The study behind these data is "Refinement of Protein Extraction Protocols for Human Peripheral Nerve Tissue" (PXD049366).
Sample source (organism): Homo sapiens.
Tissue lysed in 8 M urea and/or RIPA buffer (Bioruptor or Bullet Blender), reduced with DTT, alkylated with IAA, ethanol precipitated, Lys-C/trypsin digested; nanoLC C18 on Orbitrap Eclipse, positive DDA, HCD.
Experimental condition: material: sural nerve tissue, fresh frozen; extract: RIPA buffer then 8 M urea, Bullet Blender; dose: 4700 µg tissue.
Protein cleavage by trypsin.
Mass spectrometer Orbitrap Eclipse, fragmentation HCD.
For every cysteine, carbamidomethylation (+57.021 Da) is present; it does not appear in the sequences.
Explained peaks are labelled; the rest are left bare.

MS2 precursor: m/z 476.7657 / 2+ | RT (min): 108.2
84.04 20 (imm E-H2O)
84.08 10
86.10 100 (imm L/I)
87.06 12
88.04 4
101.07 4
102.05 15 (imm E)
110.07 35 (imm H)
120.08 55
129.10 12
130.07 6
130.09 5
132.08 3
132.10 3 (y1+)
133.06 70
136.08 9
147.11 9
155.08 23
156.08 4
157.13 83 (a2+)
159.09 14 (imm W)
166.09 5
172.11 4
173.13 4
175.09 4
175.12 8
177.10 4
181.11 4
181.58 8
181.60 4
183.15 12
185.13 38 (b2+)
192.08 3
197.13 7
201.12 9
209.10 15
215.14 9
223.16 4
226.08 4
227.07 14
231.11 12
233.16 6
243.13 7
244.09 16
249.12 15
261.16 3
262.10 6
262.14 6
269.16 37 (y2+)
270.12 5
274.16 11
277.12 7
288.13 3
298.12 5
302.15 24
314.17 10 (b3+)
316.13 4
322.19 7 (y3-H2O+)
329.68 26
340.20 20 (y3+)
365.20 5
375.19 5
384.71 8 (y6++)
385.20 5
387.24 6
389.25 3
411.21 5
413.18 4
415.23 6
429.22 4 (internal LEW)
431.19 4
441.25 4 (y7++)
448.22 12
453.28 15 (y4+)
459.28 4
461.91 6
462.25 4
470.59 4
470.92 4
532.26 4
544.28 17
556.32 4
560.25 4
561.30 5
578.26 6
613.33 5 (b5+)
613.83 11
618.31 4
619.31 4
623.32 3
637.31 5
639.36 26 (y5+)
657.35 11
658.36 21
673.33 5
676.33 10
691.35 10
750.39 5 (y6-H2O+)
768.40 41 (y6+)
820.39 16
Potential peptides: {"ALEWLAHI": "99%"}
Mods: none
Monoisotopic mass: 951.5178 Da
Matched intensity: 40%
Backbone bonds with an ion: 7 of 7
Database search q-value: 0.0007
Source protein: Immunoglobulin heavy variable 2-26 (IGHV2-26, A0A0B4J1V2)
Peptide ends: one end was not made by the enzyme